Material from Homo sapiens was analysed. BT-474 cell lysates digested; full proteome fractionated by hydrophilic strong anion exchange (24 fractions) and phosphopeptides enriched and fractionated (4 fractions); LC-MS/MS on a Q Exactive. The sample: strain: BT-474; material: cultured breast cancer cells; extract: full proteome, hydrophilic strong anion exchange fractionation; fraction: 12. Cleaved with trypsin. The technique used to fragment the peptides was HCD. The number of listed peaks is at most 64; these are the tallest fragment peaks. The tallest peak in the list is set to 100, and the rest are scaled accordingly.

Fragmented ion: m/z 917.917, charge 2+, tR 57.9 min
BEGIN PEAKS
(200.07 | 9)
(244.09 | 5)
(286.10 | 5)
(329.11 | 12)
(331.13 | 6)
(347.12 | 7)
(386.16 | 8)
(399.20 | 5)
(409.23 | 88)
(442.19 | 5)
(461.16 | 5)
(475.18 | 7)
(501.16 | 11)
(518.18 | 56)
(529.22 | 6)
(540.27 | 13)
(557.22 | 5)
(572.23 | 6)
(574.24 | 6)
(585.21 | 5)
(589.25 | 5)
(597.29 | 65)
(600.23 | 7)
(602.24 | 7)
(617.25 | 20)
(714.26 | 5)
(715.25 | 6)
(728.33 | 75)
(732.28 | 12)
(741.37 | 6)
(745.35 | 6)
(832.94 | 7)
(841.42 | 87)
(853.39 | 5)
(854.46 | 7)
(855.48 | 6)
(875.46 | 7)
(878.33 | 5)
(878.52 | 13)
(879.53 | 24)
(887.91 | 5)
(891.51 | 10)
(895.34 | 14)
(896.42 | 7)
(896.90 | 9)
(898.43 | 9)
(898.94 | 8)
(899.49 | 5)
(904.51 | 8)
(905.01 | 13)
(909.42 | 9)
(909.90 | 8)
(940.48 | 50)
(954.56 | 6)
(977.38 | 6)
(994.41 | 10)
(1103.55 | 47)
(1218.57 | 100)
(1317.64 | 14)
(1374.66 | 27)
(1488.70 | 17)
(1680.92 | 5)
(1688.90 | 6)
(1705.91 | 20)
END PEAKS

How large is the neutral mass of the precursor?
With 1.00728 as the proton mass, (m/z − 1.00728) × 2 = 1833.819 Da.

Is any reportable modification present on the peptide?
Yes, the peptide is modified: carbamylation on the N-terminus.

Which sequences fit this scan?
[+43.0058]-SSENGVDYVIMGMPHR
Posterior probability: 99%

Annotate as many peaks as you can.
409.23 = y3 +PHR | 540.27 = y4 +M | 597.29 = y5 +G | 728.33 = y6 +M | 841.42 = y7 +I | 940.48 = y8 +V | 1103.55 = y9 +Y | 1218.57 = y10 +D | 1317.64 = y11 +V | 1374.66 = y12 +G | 1488.70 = y13 +N | 347.12 = b3 +[+43.0058]-SSE | 461.16 = b4 +N | 518.18 = b5 +G | 617.25 = b6 +V | 732.28 = b7 +D | 895.34 = b8 +Y | 994.41 = b9 +V | 200.07 = b2-H2O | 329.11 = b3-H2O | 501.16 = b5-NH3 | 600.23 = b6-NH3 | 714.26 = b7-H2O | 715.25 = b7-NH3 | 977.38 = b9-NH3 | 589.25 = a6 | 244.09 = internal EN | 331.13 = internal SEN | 386.16 = internal NGVD

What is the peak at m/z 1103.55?
Assignment for m/z 1103.55: y9, i.e. the last 9 residues (YVIMGMPHR), charge 1+.

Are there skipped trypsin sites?
The peptide contains none.

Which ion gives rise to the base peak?
The peak at m/z 1218.57 is the ion y10, which here means the last 10 residues (DYVIMGMPHR), charge 1+.